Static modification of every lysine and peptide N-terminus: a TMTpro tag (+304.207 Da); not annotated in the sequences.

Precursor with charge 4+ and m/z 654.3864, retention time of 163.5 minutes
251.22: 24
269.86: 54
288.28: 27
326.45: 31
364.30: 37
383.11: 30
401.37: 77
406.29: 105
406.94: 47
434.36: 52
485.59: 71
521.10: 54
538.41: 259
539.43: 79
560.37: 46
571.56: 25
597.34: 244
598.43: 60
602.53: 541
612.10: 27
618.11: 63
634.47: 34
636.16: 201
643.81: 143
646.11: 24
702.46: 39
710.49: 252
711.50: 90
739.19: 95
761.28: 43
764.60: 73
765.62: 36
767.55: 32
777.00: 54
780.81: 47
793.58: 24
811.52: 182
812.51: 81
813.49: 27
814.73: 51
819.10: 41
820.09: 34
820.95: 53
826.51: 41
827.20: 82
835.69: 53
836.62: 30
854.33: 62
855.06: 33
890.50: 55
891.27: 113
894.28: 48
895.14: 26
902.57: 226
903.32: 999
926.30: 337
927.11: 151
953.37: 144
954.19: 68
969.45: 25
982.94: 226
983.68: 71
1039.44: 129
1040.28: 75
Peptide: EYITPFIRPVMQALLHIIR
Match probability: 99%
Alternatives: none
Mods: only the fixed ones
Elemental formula: C117[13C]7H201N29[15N]2O28S
Monoisotopic mass: 2613.5154 Da
Bonds covered: 11 of 18
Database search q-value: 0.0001
Protein: Importin-7 (IPO7, O95373)
Taxon: Homo sapiens
Precursor neutral mass: 2613.516 Da
Order not fixed by the main ion series: Y2-I3, P5-R8, P9-M11, I18-R19
Peak labels:
602.53,y15+++
926.30,b13++
538.41,y4
710.49,b3
597.34,b2 or y10++
902.57,y15++
982.94,b14++
636.16,y16+++
811.52,b4
953.37,y16++
1039.44,b15++
406.29,a1
739.19,b16+++
812.51,b4 13C
539.43,y4 13C
401.37,y3
764.60,y6
835.69,y7
434.36,b1
826.51,b11++
765.62,y6 13C
634.47,y5-NH3
836.62,y7 13C
288.28,y2
646.11,y11++
793.58,b4-H2O

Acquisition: The analysed material came from Homo sapiens. Sample conditions: strain: HEK293T; material: cultured cells; extract: AHA-labelled newly synthesized proteins, streptavidin enrichment. The proteins underwent trypsin digestion. Data were collected with CID fragmentation on Orbitrap Fusion Lumos. Fragment masses are of low resolution, good to about 0.5 m/z.